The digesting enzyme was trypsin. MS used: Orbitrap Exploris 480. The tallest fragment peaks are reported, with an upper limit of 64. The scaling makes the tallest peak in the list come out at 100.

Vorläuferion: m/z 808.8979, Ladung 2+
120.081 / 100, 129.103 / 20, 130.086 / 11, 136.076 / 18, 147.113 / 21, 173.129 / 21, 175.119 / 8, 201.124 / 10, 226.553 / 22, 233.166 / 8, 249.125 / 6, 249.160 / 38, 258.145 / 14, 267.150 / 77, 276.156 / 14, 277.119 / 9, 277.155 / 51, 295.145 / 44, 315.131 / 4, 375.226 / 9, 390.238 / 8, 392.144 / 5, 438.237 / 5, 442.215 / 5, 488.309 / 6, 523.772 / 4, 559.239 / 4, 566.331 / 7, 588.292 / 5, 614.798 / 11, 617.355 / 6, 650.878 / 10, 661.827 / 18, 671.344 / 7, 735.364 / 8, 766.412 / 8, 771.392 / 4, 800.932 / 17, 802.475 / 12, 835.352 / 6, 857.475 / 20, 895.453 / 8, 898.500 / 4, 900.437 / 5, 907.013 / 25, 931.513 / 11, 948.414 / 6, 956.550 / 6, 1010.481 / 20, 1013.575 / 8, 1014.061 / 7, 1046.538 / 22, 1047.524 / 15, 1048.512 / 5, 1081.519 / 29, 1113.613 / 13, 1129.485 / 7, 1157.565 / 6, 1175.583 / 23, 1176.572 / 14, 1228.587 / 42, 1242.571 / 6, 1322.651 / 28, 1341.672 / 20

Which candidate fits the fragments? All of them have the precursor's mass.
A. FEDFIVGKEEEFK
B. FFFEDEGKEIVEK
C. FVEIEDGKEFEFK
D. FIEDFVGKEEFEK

Answer: B (FFFEDEGKEIVEK).

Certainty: very strong
Fragment ions: 120.08 -> imm F, 129.10 -> y1-H2O, 130.09 -> y1-NH3, 147.11 -> y1, 249.13 -> int(FE-CO), 258.15 -> y2-H2O, 267.15 -> a2, 276.16 -> y2, 277.12 -> int(FE), 295.15 -> b2, 375.23 -> y3, 392.14 -> int(FED), 442.22 -> b3, 488.31 -> y4, 523.77 -> y9++, 588.29 -> y10++, 617.36 -> y5, 661.83 -> y11++, 735.36 -> y12++, 802.48 -> y7, 931.51 -> y8, 1046.54 -> y9, 1129.49 -> b9, 1157.57 -> y10-H2O, 1175.58 -> y10, 1242.57 -> b10, 1322.65 -> y11